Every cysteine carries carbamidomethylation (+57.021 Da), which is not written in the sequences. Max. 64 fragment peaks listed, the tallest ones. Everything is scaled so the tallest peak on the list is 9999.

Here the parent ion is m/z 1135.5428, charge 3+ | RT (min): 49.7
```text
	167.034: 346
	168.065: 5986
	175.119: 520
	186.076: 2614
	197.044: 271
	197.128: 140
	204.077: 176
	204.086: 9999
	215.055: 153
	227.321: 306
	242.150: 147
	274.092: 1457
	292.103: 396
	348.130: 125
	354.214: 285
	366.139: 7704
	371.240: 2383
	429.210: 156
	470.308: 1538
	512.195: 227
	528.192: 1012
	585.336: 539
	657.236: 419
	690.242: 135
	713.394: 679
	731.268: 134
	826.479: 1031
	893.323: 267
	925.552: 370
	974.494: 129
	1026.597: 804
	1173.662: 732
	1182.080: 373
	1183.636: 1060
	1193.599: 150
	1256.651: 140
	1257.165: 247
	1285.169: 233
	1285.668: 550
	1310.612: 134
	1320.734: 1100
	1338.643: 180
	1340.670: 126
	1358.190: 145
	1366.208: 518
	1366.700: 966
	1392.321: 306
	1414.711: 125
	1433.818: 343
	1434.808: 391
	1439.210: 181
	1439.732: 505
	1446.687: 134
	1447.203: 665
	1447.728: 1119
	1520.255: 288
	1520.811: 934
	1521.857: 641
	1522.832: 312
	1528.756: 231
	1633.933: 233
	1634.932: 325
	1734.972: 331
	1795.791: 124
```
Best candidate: VSNQTLSLFFTVLQDVPVR, glycosylated (about 1241 Da of glycan, composition uncertain), fairly confident
Observed mass: 3403.607 Da
Fragment assignments:
```text
	167.034: 346 ?
	168.065: 5986 ox HexNAc-2H2O
	175.119: 520 y_1
	186.076: 2614 ox HexNAc-H2O
	197.044: 271 ?
	197.128: 140 VP internal
	204.077: 176 ?
	204.086: 9999 ox HexNAc
	215.055: 153 ?
	227.321: 306 ?
	242.150: 147 LQ internal
	274.092: 1457 ?
	292.103: 396 ?
	348.130: 125 ?
	354.214: 285 y_3-NH3
	366.139: 7704 ox HexHexNAc
	371.240: 2383 y_3
	429.210: 156 b_4
	470.308: 1538 y_4
	512.195: 227 ox HexHexNAcFuc
	528.192: 1012 ox Hex2HexNAc
	585.336: 539 y_5
	657.236: 419 ?
	690.242: 135 ?
	713.394: 679 y_6
	731.268: 134 ?
	826.479: 1031 y_7
	893.323: 267 ?
	925.552: 370 y_8
	974.494: 129 ?
	1026.597: 804 y_9
	1173.662: 732 y_10
	1182.080: 373 ?
	1183.636: 1060 Y1++
	1193.599: 150 ?
	1256.651: 140 ?
	1257.165: 247 ?
	1285.169: 233 Y2++
	1285.668: 550 Y2++ 13C
	1310.612: 134 ?
	1320.734: 1100 y_11
	1338.643: 180 ?
	1340.670: 126 ?
	1358.190: 145 ?
	1366.208: 518 Y3++
	1366.700: 966 Y3++ 13C
	1392.321: 306 ?
	1414.711: 125 ?
	1433.818: 343 y_12
	1434.808: 391 ?
	1439.210: 181 ?
	1439.732: 505 ?
	1446.687: 134 ?
	1447.203: 665 ?
	1447.728: 1119 ?
	1520.255: 288 ?
	1520.811: 934 ?
	1521.857: 641 ?
	1522.832: 312 ?
	1528.756: 231 ?
	1633.933: 233 y_14
	1634.932: 325 y_14 13C
	1734.972: 331 y_15
	1795.791: 124 ?
```

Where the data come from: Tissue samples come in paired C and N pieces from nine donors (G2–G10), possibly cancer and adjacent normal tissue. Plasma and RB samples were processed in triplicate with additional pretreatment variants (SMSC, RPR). Sample details: material: plasma. Cleaved with trypsin. Fragment ions were generated by HCD.